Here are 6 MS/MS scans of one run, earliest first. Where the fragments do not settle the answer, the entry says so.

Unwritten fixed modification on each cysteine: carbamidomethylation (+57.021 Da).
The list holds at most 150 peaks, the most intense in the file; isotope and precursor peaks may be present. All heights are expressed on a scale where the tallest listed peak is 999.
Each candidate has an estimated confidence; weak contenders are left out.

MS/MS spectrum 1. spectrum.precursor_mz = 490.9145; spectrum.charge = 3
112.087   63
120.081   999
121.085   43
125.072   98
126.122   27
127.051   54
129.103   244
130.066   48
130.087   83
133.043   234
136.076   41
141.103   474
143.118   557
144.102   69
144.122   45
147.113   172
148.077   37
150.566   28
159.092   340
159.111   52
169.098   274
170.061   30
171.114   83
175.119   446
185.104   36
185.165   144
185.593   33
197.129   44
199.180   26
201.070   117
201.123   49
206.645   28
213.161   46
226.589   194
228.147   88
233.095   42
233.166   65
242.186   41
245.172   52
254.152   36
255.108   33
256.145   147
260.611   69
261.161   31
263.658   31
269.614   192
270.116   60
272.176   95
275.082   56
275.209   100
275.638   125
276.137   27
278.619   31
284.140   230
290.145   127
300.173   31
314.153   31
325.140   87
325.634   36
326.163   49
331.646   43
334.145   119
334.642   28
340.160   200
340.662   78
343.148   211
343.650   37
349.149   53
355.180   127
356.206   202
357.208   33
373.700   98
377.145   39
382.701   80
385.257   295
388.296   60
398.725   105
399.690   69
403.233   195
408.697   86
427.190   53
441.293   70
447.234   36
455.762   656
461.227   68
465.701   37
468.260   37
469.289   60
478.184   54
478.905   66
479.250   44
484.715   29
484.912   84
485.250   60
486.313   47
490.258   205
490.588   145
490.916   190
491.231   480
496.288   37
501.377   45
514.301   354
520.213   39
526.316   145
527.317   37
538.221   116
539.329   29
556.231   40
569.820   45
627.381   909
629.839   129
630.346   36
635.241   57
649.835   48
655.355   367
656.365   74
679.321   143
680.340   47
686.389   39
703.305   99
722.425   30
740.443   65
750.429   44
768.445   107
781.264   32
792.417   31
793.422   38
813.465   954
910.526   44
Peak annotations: 120.081 [imm. F] | 175.119 [y1] | 655.355 [b6] | 343.148 [y5-H2O²⁺] | 356.206 [b3] | 403.233 [y3] | 269.614 [y4-H2O²⁺] | 490.916 [p³⁺] | 526.316 [b5] | 290.145 [y2] | 538.221 [y4-H2O] | 768.445 [b7] | 703.305 [y5] | 228.147 [b2] | 408.697 [y6²⁺] | 484.912 [p-H2O³⁺] | 441.293 [a4] | 399.690 [y6-H2O²⁺] | 740.443 [a7] | 112.087 [imm. R-NH3] | 469.289 [b4] | 485.250 [p-H2O³⁺ M+1] | 270.116 [y4-H2O²⁺ M+1] | 750.429 [b7-H2O] | 121.085 [imm. F M+1] | 556.231 [y4] | 343.650 [y5-H2O²⁺ M+1] | 527.317 [b5 M+1] | 357.208 [b3 M+1] | 278.619 [y4²⁺] | 263.658 [b5²⁺]
Call: RAQLGEIFELDR with an aluminium ion in place of three protons (+23.958 Da) (unlocalised)
Confidence: high
Species: Arabidopsis thaliana

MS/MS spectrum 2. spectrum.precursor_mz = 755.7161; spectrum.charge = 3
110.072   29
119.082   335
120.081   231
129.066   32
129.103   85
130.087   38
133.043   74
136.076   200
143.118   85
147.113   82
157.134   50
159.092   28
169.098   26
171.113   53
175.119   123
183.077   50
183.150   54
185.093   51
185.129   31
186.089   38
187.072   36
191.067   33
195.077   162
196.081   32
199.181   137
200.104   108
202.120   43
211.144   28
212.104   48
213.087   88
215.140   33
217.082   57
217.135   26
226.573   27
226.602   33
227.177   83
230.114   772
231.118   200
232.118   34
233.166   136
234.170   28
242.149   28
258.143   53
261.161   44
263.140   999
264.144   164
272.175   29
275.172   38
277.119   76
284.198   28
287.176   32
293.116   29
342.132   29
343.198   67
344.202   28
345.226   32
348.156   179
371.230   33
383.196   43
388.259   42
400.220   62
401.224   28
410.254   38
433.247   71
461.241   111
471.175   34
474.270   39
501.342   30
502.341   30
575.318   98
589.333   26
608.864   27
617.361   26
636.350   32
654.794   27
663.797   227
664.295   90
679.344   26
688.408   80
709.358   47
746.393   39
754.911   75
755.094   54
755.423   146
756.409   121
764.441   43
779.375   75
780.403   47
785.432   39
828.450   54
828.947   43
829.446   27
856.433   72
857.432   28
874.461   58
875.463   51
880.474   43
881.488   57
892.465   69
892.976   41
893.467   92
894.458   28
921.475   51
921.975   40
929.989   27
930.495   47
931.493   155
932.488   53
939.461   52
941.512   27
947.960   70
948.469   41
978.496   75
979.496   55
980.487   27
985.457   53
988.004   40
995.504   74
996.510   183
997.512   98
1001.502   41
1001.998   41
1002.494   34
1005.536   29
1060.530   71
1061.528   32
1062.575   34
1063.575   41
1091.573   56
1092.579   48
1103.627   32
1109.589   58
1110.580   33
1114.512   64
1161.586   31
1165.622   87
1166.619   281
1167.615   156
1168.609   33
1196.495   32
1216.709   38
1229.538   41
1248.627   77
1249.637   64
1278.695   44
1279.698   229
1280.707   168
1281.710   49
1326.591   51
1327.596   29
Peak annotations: 136.076 [imm. Y] | 931.493 [y9] | 199.181 [a2] | 175.119 [y1] | 575.318 [y5] | 227.177 [b2] | 688.408 [y6] | 1060.530 [y10] | 947.960 [y18²⁺] | 400.220 [y7-H2O²⁺] | 874.461 [y8] | 932.488 [y9 M+1] | 939.461 [y18-NH3²⁺] | 875.463 [y8 M+1] | 948.469 [y18²⁺ M+1] | 474.270 [y4] | 785.432 [b8] | 371.230 [b4] | 345.226 [y3] | 1061.528 [y10 M+1] | 1161.586 [y11] | 284.198 [b3] | 941.512 [b10]
Call: LIGSPPGYVGYTEGGQ[+0.9840]LTEAVR
Confidence: high

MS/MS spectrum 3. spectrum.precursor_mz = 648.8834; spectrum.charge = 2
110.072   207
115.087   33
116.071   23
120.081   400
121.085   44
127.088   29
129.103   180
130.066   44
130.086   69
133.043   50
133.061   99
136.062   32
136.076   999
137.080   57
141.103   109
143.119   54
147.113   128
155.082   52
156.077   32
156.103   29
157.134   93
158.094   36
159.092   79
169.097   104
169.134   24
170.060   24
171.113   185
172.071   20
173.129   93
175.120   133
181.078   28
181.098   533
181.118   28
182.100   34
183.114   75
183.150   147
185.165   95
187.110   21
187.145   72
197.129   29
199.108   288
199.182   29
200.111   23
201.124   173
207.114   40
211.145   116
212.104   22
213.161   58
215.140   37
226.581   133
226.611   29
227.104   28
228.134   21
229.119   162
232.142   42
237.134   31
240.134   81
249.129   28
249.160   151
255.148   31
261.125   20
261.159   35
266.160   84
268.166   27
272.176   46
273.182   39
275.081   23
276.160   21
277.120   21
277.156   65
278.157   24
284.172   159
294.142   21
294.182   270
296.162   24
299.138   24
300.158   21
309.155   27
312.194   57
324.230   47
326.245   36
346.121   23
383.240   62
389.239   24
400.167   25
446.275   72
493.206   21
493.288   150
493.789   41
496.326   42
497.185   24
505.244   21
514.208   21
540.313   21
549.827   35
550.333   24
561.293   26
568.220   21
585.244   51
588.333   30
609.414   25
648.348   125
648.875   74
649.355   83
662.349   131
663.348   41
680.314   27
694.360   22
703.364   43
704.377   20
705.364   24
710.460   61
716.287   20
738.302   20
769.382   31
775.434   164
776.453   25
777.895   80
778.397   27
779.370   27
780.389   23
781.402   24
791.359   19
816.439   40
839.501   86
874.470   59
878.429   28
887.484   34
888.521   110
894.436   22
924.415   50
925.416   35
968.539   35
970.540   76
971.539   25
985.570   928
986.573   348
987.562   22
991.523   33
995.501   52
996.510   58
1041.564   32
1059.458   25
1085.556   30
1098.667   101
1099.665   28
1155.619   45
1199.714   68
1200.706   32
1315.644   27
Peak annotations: 985.570 [y9] | 181.098 [b2-H2O] | 986.573 [y9 M+1] | 199.108 [b2] | 294.182 [b3-H2O] | 171.113 [a2] | 775.434 [y7] | 493.288 [y9²⁺] | 175.120 [y1] | 662.349 [y6] | 888.521 [y8] | 1098.667 [y10] | 446.275 [y4] | 1199.714 [y11] | 312.194 [b3] | 324.230 [int LPL] | 493.789 [y9²⁺ M+1] | 663.348 [y6 M+1] | 158.094 [y1-NH3] | 968.539 [y9-NH3] | 549.827 [y10²⁺] | 182.100 [b2-H2O M+1] | 1099.665 [y10 M+1] | 561.293 [y5] | 550.333 [y10²⁺ M+1] | 200.111 [b2 M+1]
Call: PTLPLLTDSALR
Confidence: very high

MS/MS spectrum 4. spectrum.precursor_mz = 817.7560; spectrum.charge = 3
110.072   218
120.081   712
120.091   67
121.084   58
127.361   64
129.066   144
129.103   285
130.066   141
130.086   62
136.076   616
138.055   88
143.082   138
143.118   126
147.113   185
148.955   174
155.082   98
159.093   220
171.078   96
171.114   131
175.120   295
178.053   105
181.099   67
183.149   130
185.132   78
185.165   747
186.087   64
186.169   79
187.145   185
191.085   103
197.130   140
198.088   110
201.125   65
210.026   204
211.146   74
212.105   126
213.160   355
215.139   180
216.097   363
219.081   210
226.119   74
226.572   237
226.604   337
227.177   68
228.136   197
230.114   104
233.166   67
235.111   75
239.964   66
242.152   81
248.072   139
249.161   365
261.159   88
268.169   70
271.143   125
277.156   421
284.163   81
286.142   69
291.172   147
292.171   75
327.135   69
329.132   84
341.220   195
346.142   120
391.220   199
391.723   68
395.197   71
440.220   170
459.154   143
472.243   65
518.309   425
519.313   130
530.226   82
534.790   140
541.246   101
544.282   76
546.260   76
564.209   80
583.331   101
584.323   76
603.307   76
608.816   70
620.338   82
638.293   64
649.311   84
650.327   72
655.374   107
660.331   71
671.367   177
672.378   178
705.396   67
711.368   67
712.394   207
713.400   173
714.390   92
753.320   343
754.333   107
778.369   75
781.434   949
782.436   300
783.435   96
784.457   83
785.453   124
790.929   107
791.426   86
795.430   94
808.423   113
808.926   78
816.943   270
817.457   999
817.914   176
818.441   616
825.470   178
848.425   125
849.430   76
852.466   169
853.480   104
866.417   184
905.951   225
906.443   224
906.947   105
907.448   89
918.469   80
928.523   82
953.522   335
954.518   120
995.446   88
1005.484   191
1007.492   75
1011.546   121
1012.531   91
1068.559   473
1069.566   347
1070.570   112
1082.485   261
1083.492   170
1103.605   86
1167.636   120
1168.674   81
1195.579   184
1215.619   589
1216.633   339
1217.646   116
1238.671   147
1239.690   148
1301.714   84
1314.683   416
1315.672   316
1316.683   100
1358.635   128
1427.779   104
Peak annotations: 781.434 [y7] | 185.165 [a2] | 120.081 [imm. F] | 136.076 [imm. Y] | 1215.619 [y11] | 1068.559 [y10] | 1314.683 [y12] | 213.160 [b2] | 1069.566 [y10 M+1] | 953.522 [y9] | 782.436 [y7 M+1] | 175.120 [y1] | 110.072 [imm. H] | 391.220 [y7²⁺] | 341.220 [b3] | 1005.484 [b9-H2O] | 852.466 [y8] | 954.518 [y9 M+1] | 1070.570 [y10 M+2] | 1427.779 [y13] | 583.331 [y5] | 783.435 [y7 M+2] | 714.390 [y13²⁺] | 186.169 [a2 M+1] | 292.171 [y5²⁺] | 391.723 [y7²⁺ M+1] | 705.396 [y13-H2O²⁺] | 121.084 [imm. F M+1]
Call: LVQTMDYATIVFDTAPTGHTLR at M+1
Confidence: very high

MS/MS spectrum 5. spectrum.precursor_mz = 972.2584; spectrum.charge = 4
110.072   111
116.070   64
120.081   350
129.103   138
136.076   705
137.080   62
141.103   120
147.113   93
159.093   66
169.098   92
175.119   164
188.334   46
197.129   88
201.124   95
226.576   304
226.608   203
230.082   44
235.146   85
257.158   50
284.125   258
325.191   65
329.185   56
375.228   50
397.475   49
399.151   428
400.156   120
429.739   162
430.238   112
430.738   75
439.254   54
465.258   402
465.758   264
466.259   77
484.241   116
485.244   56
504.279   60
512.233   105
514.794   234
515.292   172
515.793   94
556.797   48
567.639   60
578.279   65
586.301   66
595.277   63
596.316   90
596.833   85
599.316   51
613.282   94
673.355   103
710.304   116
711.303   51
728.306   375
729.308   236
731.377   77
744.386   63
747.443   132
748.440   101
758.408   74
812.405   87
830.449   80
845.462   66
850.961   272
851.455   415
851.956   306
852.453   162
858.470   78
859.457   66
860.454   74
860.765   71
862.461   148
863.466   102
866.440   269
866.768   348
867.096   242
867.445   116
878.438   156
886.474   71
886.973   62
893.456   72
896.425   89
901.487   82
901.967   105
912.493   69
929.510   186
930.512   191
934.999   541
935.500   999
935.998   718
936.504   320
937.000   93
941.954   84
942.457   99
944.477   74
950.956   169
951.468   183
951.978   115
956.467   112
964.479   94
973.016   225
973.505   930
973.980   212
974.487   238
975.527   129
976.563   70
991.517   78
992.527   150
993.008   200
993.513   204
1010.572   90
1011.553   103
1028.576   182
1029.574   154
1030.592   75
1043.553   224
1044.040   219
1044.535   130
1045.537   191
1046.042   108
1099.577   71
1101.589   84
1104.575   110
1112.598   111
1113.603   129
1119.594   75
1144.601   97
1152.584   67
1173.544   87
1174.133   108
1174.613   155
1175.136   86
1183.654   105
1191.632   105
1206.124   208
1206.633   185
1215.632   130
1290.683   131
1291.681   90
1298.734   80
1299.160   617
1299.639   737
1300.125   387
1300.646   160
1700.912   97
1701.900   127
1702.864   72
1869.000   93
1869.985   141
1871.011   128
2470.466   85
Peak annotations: -
Call: unidentified

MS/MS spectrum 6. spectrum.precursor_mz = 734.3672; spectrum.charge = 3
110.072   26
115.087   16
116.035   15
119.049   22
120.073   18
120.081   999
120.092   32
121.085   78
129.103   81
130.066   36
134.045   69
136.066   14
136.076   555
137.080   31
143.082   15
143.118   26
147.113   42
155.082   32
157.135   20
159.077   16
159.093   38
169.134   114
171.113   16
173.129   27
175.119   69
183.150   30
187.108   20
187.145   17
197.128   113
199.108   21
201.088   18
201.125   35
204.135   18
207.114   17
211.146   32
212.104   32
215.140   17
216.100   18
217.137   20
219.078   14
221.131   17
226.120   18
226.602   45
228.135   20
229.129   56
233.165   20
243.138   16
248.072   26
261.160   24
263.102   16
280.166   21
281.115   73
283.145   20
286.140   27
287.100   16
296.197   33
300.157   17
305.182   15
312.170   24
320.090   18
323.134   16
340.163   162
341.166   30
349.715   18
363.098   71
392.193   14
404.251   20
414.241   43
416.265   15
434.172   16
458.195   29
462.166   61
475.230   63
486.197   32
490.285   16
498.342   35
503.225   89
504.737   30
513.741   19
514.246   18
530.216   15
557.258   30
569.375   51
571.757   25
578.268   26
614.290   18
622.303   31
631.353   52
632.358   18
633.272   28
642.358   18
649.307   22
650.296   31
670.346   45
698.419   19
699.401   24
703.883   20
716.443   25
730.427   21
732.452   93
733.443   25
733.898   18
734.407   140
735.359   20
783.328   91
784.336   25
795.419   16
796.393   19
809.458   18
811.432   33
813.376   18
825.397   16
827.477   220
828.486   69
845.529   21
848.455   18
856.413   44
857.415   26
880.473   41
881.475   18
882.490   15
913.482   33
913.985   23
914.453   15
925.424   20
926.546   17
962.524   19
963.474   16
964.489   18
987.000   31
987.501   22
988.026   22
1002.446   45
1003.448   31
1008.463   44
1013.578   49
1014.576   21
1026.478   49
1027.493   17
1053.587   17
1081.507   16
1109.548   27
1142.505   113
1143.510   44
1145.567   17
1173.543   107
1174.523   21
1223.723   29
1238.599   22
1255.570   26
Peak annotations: 827.477 [y9] | 363.098 [b3] | 828.486 [y9 M+1] | 175.119 [y1] | 462.166 [b4] | 631.353 [y7] | 1013.578 [y11] | 414.241 [y9²⁺] | 1223.723 [y13] | 248.072 [b2] | 1014.576 [y11 M+1] | 730.427 [y8] | 809.458 [y9-H2O] | 632.358 [y7 M+1] | 926.546 [y10] | 434.172 [a4]
Call: [+43.0058]-GM[+15.9949]DVVDMGNPLSVPVGGATLGR
Confidence: low

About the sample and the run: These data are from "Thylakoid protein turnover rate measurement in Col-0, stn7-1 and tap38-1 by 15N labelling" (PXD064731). Sample organism: Arabidopsis thaliana. The study asks how state transitions affect thylakoid protein turnover in Arabidopsis. In vivo 15N labelling was used to measure turnover rates in wild type Col-0 and in stn7-1 and tap38-1 knockout mutants, which are locked in State I and State II respectively. Only two wild-type runs, at labelling time points T0 and T1, are present here. Experimental condition: strain: Col-0; genotype: wild type; treatment: 15N metabolic labelling. Digestion protease: trypsin. Spectra from Orbitrap Exploris 240, fragmentation method HCD.